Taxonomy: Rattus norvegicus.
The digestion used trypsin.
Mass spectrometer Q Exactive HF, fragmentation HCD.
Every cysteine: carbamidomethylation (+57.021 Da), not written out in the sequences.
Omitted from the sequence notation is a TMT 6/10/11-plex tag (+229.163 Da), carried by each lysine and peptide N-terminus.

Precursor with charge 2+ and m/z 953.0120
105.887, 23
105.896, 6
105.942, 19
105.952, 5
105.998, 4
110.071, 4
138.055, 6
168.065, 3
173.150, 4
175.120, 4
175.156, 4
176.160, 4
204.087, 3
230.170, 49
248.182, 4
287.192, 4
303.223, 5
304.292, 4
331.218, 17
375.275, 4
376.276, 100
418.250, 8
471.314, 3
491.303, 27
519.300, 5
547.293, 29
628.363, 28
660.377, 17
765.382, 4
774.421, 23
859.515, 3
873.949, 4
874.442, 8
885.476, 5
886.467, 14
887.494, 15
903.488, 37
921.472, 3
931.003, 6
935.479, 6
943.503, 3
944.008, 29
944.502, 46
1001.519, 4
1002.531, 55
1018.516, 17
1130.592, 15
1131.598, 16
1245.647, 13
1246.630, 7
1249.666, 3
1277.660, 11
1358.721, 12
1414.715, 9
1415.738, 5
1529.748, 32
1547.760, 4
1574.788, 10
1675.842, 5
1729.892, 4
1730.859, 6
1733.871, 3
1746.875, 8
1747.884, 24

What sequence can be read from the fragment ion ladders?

The precursor ion (m/z 953.0120, charge 2+) has a neutral mass of 1904.009 Da.

We read the y series from the C-terminus, starting from water plus a proton (19.018):
y1 376.276: +357.258 = K(+229.16)
y2 491.303: +115.027 = D
y3 628.363: +137.060 = H
y5 903.488: +275.125 = a gap that may be F + Q (this step gives no order)
y6 1018.516: +115.028 = D
y7 1131.598: +113.082 = L/I
y8 1245.647: +114.049 = N
y9 1358.721: +113.074 = L/I
y11 1574.788: +216.067 = a gap that may be D + T, or E + S (this step gives no order)
Last y -> MH+ (whole peptide): 330.23 = T with the terminal +229.16

b series, reading in from the N-terminus, initial value a proton (1.007):
b1 331.218: +330.211 = T with the terminal +229.16
b2 418.250: +87.032 = S
b3 547.293: +129.043 = E
b4 660.377: +113.084 = L/I
b5 774.421: +114.044 = N
b7 1002.531: +228.110 = a gap that may be D + L/I, or E + V, or M + P (this step gives no order)
b8 1130.592: +128.061 = Q
b9 1277.660: +147.068 = F
b10 1414.715: +137.055 = H
b11 1529.748: +115.033 = D
Step from the last b ion to MH+ less water: 357.26 = K(+229.16)

TSELNLDQFHDK matches; calculated mass 1904.005 Da. The steps do not tell L from I, so the letters chosen there are not shown by the ladders.

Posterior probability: 99%
Peak labels: 376.276 (y1) | 491.303 (y2) | 628.363 (y3) | 903.488 (y5) | 1018.516 (y6) | 1131.598 (y7) | 1245.647 (y8) | 1358.721 (y9) | 1574.788 (y11) | 331.218 (b1) | 418.250 (b2) | 547.293 (b3) | 660.377 (b4) | 774.421 (b5) | 1002.531 (b7) | 1130.592 (b8) | 1277.660 (b9) | 1414.715 (b10) | 1529.748 (b11) | 765.382 (b11(2+)) | 885.476 (y5-18) | 886.467 (y5-17) | 303.223 (a1) | 519.300 (a3) | 1249.666 (a9) | 944.008 (parent-18(2+)) | 944.502 (parent-17(2+)) | 110.071 (imm H) | 230.170 (intact tag)